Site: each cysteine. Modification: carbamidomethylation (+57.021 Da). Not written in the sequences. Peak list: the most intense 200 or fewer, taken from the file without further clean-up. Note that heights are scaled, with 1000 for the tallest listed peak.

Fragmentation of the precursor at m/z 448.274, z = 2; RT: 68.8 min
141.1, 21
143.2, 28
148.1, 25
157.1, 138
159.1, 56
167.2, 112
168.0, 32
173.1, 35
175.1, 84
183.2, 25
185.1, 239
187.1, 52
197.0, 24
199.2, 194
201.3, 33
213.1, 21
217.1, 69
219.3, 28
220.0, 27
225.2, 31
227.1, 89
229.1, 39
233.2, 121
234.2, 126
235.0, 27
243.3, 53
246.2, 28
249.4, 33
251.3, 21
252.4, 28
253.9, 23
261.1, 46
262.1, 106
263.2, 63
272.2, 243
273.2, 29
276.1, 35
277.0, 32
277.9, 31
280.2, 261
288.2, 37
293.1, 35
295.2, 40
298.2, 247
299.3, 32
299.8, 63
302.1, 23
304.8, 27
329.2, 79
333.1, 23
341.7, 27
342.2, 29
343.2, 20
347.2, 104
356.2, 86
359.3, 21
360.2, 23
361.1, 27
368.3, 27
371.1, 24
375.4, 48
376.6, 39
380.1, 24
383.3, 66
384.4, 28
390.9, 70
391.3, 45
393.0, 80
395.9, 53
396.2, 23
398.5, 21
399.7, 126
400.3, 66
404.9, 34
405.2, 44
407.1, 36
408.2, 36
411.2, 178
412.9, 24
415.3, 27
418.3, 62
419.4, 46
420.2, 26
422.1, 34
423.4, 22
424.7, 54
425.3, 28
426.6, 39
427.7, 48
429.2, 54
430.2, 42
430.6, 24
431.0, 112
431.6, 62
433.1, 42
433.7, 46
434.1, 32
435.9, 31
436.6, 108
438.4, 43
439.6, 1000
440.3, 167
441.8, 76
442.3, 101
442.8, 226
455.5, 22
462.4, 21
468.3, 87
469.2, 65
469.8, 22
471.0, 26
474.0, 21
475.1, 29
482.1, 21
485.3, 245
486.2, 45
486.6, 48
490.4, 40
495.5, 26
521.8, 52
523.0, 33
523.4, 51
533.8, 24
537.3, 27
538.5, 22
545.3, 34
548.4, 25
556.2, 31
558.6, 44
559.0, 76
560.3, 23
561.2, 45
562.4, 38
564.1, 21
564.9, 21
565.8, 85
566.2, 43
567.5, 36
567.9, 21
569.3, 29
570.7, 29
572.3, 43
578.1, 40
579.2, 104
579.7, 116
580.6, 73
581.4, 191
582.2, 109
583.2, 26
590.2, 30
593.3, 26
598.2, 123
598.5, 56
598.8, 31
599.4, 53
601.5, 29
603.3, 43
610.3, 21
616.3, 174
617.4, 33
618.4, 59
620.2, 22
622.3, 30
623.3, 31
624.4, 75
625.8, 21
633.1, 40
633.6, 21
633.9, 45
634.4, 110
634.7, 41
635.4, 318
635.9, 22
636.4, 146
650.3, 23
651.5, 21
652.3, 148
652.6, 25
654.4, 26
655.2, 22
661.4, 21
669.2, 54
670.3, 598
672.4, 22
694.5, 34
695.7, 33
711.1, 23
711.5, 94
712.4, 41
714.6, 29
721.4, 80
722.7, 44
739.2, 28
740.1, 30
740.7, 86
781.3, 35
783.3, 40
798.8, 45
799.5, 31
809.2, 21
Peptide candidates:
  PSIIGRPR: 99%
PTMs: none; Calculated mass: 894.5399 Da; Explained intensity: 27%; Bond coverage: 7 of 7; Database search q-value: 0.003
Ion assignments: [(157.1, "a(2) or y(1)-H2O"), (175.1, "y(1)"), (185.1, "b(2)"), (272.2, "y(2)"), (280.2, "b(3)-H2O"), (298.2, "b(3)"), (356.2, "y(6)++"), (399.7, "y(7)++"), (411.2, "b(4)"), (439.6, "prec-H2O++"), (468.3, "b(5)"), (485.3, "y(4)"), (486.2, "y(4) isotope"), (581.4, "y(5)-NH3"), (624.4, "b(6)"), (711.5, "y(6)"), (712.4, "y(6) isotope"), (721.4, "b(7)")]

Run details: The sample was obtained from Prymnesium parvum. Sample conditions: strain: 12B1; material: lyophilized cell pellet; extract: tryptic peptides (urea/SDS lysate). Protein digestion was performed with trypsin. The spectra come from Orbitrap Fusion, and fragmentation was by CID. Fragments were measured at unit resolution, so match them within 0.5 m/z.